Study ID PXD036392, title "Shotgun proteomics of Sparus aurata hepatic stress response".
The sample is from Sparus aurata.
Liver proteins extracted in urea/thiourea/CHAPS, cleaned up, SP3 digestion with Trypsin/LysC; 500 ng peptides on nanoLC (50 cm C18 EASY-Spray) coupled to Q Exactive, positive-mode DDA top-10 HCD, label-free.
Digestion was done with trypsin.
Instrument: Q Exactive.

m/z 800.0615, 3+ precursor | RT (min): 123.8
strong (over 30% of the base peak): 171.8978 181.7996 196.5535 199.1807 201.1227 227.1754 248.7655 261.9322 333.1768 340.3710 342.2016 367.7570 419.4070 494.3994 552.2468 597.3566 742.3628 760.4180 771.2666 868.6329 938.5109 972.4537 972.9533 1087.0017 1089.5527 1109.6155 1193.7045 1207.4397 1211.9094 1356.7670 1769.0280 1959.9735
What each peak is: 333.1768 y3 +GEK, 760.4180 y7, 972.4537 y18++, 227.1754 b2 +IL, 342.2016 b3 +D, 938.5109 b10-H2O, 199.1807 a2, 972.9533 y18++ isotope
Peptide: ILDLGSGSGRDC(+57.02)YMLSQLVGEK
ID confidence: tentative, 60%
Alternatives: something else (tentative, 40%)